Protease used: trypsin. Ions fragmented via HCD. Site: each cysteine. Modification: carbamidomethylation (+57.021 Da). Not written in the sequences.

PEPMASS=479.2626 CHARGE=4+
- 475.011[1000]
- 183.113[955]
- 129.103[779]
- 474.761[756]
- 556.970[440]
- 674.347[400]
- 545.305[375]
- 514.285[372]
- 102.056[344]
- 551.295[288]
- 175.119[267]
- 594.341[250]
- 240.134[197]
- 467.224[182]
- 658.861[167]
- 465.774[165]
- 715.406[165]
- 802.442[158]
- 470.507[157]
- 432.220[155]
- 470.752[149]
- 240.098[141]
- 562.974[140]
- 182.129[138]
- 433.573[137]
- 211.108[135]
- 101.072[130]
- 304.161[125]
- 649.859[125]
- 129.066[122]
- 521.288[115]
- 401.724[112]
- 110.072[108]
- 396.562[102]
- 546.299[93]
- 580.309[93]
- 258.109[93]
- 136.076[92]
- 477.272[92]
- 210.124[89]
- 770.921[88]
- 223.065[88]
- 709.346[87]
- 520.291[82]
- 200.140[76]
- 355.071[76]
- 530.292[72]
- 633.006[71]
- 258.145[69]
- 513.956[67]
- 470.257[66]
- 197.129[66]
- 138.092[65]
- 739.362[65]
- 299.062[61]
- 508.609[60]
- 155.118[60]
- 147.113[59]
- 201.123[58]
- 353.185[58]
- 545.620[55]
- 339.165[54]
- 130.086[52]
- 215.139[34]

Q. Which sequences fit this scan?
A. QVEQLEKEKKELQER
ID confidence: 99%

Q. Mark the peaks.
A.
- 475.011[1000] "precursor-H2O^4 iso1"
- 183.113[955] "none"
- 129.103[779] "none"
- 474.761[756] "precursor-H2O^4"
- 556.970[440] "none"
- 674.347[400] "y5"
- 545.305[375] "y4"
- 514.285[372] "none"
- 102.056[344] "immonium E"
- 551.295[288] "none"
- 175.119[267] "y1"
- 594.341[250] "y9^2"
- 240.134[197] "int EK-H2O"
- 467.224[182] "b4-H2O"
- 658.861[167] "y10^2"
- 465.774[165] "y7^2"
- 715.406[165] "y11^2"
- 802.442[158] "y6"
- 470.507[157] "none"
- 432.220[155] "y3"
- 470.752[149] "none"
- 240.098[141] "int EQ-H2O"
- 562.974[140] "y13^3"
- 182.129[138] "none"
- 433.573[137] "none"
- 211.108[135] "b2-NH3"
- 101.072[130] "a1"
- 304.161[125] "y2"
- 649.859[125] "y10-H2O^2"
- 129.066[122] "none"
- 521.288[115] "y8-H2O^2"
- 401.724[112] "y6^2"
- 110.072[108] "none"
- 396.562[102] "y9^3"
- 546.299[93] "none"
- 580.309[93] "b5-H2O"
- 258.109[93] "int EQ"
- 136.076[92] "none"
- 477.272[92] "y11^3"
- 210.124[89] "b2-H2O"
- 770.921[88] "y12-NH3^2"
- 223.065[88] "none"
- 709.346[87] "b6-H2O"
- 520.291[82] "none"
- 200.140[76] "a2"
- 355.071[76] "none"
- 530.292[72] "y8^2"
- 633.006[71] "none"
- 258.145[69] "int EK"
- 513.956[67] "none"
- 470.257[66] "int VEQL"
- 197.129[66] "none"
- 138.092[65] "none"
- 739.362[65] "none"
- 299.062[61] "none"
- 508.609[60] "none"
- 155.118[60] "none"
- 147.113[59] "none"
- 201.123[58] "none"
- 353.185[58] "none"
- 545.620[55] "none"
- 339.165[54] "b3-H2O"
- 130.086[52] "none"
- 215.139[34] "none"

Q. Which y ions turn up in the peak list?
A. y1, y2, y3, y4, y5, y6, y7, y8, y9, y10, y11 and y13.

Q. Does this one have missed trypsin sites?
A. Missed after K7, K9 and K10; count 3.

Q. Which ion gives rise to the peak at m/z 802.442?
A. m/z 802.442: y6, the last 6 residues (KELQER), charge 1+.